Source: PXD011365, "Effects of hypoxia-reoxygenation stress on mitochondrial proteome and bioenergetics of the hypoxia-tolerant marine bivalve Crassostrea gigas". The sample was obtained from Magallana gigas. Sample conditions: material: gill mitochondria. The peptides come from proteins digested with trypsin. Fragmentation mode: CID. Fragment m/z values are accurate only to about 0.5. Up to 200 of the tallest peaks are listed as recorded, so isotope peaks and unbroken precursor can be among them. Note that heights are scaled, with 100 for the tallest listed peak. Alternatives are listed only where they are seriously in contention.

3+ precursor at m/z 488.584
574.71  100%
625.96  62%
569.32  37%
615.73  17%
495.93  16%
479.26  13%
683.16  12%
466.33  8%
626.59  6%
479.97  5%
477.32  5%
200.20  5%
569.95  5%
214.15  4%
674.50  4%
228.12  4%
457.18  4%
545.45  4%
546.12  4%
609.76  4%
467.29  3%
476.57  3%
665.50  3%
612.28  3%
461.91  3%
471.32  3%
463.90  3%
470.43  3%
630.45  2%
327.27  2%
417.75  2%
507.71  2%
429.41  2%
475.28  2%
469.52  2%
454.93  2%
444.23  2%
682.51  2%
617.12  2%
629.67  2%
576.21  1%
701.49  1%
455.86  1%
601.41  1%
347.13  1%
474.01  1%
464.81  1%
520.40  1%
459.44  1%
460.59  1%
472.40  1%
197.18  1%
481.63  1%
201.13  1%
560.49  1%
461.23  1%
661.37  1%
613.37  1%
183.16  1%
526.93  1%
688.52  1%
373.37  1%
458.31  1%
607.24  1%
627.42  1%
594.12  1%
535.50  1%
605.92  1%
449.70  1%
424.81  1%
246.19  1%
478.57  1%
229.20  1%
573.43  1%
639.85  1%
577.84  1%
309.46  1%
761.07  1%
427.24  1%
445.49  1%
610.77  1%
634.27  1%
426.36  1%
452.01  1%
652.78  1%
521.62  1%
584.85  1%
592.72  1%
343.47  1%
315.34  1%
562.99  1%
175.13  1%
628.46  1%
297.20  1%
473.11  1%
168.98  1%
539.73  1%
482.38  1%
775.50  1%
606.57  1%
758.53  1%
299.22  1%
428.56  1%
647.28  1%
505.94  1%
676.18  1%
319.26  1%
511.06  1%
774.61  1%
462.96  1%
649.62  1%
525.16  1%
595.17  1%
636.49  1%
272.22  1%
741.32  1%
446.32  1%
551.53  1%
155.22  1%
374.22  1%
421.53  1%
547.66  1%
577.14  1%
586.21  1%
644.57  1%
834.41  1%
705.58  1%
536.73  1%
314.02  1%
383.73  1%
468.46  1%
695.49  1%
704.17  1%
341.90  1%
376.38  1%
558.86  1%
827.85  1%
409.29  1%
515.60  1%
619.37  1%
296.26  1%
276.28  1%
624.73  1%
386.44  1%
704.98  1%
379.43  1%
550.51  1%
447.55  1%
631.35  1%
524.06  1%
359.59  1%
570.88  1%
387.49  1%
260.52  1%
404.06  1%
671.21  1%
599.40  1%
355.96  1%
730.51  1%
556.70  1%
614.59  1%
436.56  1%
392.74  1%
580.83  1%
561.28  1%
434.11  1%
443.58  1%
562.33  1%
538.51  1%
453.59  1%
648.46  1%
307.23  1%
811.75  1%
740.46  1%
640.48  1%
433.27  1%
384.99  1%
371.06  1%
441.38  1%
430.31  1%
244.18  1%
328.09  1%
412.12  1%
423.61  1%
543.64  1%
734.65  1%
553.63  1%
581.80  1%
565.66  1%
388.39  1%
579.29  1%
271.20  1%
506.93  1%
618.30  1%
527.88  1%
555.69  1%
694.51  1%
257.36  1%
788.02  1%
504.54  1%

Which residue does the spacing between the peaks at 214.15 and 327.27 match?
Gap: 113.12 | Match: leucine or isoleucine (L/I) | Residue mass: 113.08

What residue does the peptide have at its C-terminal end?
R (arginine).

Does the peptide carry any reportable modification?
Yes, the following: oxidation on M10.

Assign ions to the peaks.
y8²⁺ (495.93); y9²⁺ (569.32); y10²⁺ (625.96); y11²⁺ (683.16); b2 (214.15); b3 (327.27); b5 (630.45); b8²⁺ (479.26); b10²⁺ (609.76); y2-H2O (228.12); b5-H2O (612.28); b5-H2O M+1 (613.37); b5 M+1 (631.35)

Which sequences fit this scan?
VNLFRPTENM(ox)AR [99%]